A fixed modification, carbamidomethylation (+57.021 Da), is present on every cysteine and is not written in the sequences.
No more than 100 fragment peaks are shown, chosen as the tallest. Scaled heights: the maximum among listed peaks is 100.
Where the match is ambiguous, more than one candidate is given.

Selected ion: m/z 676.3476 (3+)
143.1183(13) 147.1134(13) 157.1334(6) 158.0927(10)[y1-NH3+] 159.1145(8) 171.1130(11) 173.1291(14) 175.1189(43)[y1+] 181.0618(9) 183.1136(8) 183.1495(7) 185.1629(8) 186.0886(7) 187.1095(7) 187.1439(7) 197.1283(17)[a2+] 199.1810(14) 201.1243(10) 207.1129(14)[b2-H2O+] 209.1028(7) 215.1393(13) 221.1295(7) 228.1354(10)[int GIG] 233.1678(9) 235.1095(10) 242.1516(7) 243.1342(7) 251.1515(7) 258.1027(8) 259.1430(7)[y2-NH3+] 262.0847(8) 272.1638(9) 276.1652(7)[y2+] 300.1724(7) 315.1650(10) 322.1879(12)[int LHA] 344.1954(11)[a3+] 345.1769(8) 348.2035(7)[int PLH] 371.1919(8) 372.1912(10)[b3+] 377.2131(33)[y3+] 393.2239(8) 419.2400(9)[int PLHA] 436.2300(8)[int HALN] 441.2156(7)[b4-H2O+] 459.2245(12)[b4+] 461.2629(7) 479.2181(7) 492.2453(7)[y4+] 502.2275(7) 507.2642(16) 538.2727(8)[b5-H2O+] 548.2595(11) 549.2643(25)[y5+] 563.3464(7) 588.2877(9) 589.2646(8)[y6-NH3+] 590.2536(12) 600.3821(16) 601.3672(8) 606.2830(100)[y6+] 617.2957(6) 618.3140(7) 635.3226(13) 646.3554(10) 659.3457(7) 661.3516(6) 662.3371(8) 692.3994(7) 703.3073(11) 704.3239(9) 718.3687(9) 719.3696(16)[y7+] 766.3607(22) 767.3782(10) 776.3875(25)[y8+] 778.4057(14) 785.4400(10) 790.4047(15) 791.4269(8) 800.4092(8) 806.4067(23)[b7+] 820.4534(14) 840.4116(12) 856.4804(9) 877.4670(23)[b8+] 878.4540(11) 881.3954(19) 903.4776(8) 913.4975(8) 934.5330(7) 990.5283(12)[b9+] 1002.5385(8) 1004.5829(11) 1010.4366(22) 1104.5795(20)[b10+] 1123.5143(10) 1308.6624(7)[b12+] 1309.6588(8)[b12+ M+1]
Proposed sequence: [Glu->pyro-Glu]-ELFSPLHALNFGIGGDTTR
Assignment confidence: 0.70
Other possibilities: nothing close

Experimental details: Derived from Mus musculus. Experimental condition: strain: C57BL/6J; material: retina; extract: global proteome (no glycan enrichment). The proteins were cleaved with trypsin. Data were collected with HCD fragmentation on LTQ Orbitrap Velos.